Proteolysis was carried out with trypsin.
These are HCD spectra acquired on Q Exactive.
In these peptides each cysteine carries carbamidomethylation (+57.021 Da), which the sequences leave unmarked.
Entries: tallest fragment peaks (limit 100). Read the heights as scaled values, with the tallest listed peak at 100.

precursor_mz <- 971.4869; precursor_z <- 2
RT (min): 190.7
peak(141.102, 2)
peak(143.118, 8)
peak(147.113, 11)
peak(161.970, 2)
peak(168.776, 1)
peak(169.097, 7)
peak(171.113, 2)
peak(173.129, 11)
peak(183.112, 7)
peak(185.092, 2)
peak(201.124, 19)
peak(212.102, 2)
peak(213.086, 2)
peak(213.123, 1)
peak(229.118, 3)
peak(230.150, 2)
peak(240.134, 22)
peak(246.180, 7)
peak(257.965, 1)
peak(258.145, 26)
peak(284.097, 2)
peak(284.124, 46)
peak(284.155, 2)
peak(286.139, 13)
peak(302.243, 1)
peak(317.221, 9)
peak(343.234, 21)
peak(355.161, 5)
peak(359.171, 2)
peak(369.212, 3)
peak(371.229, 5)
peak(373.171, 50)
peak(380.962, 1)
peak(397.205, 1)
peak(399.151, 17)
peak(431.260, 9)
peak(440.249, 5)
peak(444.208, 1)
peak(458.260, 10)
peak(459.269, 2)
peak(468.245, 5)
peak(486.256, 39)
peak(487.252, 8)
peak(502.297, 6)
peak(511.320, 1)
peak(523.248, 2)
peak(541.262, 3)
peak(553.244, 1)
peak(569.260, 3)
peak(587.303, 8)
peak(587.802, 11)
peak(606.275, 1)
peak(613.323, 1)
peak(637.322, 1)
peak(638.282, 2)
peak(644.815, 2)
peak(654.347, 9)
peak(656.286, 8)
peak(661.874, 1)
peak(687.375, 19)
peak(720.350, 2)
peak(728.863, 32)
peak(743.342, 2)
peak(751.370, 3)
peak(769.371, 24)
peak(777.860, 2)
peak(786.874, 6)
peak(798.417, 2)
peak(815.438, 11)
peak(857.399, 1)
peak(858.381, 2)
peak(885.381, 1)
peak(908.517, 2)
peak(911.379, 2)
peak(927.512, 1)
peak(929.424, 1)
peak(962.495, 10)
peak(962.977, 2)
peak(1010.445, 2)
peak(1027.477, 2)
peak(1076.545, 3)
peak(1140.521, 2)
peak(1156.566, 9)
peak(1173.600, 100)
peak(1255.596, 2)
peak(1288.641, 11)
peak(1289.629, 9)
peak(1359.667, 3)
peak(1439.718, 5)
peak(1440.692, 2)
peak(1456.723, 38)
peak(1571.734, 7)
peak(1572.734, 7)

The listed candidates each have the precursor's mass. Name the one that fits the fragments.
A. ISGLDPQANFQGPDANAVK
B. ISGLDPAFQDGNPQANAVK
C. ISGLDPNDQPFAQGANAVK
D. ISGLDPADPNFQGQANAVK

Answer: D
Matched b and y ions: 14 for A, 17 for B, 16 for C and 25 for D.

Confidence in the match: confident
Marked peaks:
y1: 147.113
y2: 246.180
y3: 317.221
y4: 431.260
y5: 502.297
y7: 687.375
y8: 815.438
y9: 962.495
y10: 1076.545
y11: 1173.600
y11 2+: 587.303
y12: 1288.641
y12 2+: 644.815
y13: 1359.667
y14: 1456.723
y14 2+: 728.863
y15: 1571.734
b2: 201.124
b3: 258.145
b4: 371.229
b5: 486.256
b7: 654.347
b8: 769.371
b12: 1255.596
b14: 1440.692
y6-NH3: 613.323
y8-NH3: 798.417
y11-NH3: 1156.566
y14-NH3 2+: 720.350
y15-NH3 2+: 777.860
b2-H2O: 183.112
b3-H2O: 240.134
b5-H2O: 468.245
b8-H2O: 751.370
a2: 173.129
a3: 230.150
a4: 343.234
a5: 458.260
p-NH3 2+: 962.977
int PA-CO: 141.102
int GL-CO: 143.118
int PA: 169.097
int GL: 171.113
int DP-CO: 185.092
int PN: 212.102
int DP: 213.086
int LD: 229.118
int DPA: 284.124
int GLD: 286.139
int PNF: 359.171
int SGLD: 373.171
int LDPA: 397.205
int DPAD: 399.151
y11 2+ M+1: 587.802
y15 M+1: 1572.734